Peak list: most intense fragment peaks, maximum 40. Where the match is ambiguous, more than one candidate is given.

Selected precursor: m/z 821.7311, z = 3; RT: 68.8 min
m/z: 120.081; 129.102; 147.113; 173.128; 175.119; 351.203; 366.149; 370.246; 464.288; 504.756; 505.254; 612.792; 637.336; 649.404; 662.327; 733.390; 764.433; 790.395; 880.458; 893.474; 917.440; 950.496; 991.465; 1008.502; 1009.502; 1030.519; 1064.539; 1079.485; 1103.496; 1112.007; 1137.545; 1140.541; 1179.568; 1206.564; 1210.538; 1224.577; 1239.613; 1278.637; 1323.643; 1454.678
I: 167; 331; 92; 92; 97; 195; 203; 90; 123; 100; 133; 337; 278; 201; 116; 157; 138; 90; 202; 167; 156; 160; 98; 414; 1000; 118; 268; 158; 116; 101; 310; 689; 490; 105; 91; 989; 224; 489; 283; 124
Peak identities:
| m/z | ion |
|---|---|
| 120.081 | imm(F) |
| 129.102 | y1-H2O |
| 147.113 | y1 |
| 351.203 | y3 |
| 370.246 | b3 |
| 464.288 | y4 |
| 504.756 | y9++ |
| 505.254 | b8++ |
| 612.792 | y11++ |
| 649.404 | y6 |
| 662.327 | y12++ |
| 733.390 | b6 |
| 764.433 | y7 |
| 880.458 | b7 |
| 893.474 | y8 |
| 1008.502 | y9 |
| 1009.502 | b8 |
| 1137.545 | y10 |
| 1140.541 | b9 |
| 1206.564 | y11-H2O |
| 1224.577 | y11 |
| 1239.613 | b10 |
| 1323.643 | y12 |
| 1454.678 | y13 |
Potential peptides:
1. KLQFDTFEMVSEDEDGKLGFK, very strong, 99%
Monoisotopic mass: 2462.1675 Da | Cleavages seen: 14 of 20 | Protein's organism: Homo sapiens | Neutral mass: 2462.171 Da

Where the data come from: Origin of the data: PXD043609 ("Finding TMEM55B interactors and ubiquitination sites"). The sample material stems from Homo sapiens. Conditions of this sample: strain: U2OS; material: cells; genotype: overexpression of TMEM55B-GFP; extract: GFP immunoprecipitation, gel bands. Enzyme used for proteolysis: trypsin. Acquisition details: instrument Orbitrap Fusion Lumos, fragmentation HCD.